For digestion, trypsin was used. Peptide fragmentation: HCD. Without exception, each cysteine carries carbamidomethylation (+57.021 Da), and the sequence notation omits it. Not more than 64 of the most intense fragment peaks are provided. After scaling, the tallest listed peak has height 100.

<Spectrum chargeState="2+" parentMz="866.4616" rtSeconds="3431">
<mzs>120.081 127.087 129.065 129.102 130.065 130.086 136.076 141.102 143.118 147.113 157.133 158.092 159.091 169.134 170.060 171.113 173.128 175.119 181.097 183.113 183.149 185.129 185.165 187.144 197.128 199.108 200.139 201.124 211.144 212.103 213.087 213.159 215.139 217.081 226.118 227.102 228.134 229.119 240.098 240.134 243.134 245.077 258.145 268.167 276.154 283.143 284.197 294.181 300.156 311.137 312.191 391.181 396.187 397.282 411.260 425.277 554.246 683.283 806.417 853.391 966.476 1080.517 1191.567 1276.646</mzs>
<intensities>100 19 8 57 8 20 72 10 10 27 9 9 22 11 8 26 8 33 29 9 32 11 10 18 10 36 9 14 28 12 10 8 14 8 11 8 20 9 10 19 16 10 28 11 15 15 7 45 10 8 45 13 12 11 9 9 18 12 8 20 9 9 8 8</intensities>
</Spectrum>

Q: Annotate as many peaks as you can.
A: y1+ at 147.113; y2+ at 276.154; y3+ at 391.181; y4+ at 554.246; y5+ at 683.283; y7+ at 853.391; y8+ at 966.476; y9+ at 1080.517; b2+ at 211.144; b3+ at 312.191; b4+ at 425.277; y1-H2O+ at 129.102; y1-NH3+ at 130.086; y2-H2O+ at 258.145; y10-NH3+ at 1191.567; b3-H2O+ at 294.181; a2+ at 183.149; a3+ at 284.197; a4+ at 397.282; int(GLE) at 300.156; int(PTIV) at 411.260; imm. Y at 136.076

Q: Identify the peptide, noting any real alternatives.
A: LPTIVQNLGLEYDEK (near certain, 99%)